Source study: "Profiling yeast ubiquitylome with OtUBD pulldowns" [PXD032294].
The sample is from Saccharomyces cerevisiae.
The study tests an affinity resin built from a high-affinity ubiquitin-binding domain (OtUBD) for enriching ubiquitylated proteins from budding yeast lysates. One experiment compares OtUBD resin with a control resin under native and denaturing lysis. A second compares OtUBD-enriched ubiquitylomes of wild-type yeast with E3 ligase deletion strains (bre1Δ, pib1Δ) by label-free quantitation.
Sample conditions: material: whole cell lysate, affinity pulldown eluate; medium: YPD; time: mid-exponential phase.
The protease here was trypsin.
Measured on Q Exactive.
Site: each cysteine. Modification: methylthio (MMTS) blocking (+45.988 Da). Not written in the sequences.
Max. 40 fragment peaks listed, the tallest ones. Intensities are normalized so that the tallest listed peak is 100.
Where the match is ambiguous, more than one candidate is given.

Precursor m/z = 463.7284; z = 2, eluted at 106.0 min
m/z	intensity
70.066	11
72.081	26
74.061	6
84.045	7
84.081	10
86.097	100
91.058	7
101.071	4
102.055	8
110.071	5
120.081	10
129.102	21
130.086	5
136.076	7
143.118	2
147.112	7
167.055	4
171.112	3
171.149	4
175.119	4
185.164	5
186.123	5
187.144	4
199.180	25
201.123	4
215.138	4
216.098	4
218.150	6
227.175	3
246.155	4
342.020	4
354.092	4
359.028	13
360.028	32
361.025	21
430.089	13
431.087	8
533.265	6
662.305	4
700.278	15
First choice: LIGCFEAK
Probability: 0.90
Competing matches: none found
Mods: only the fixed ones
Molecular formula: C41H67N9O11S2
Cleavages seen: 3 of 7
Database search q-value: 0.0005
From protein: Uncharacterized protein YGL159W (YGL159W, P53110)
Neutral mass: 925.442 Da
Fragment assignments: 84.045 = Imm-E-H2O; 84.081 = Imm-K-NH3; 86.097 = Imm-L/I; 102.055 = Imm-E; 120.081 = Imm-F; 129.102 = y1-H2O; 130.086 = y1-NH3; 143.118 = internal IG-CO; 147.112 = y1; 171.112 = internal IG; 199.180 = a2; 201.123 = y2-NH3; 218.150 = y2; 227.175 = b2; 354.092 = internal GCF; 700.278 = y6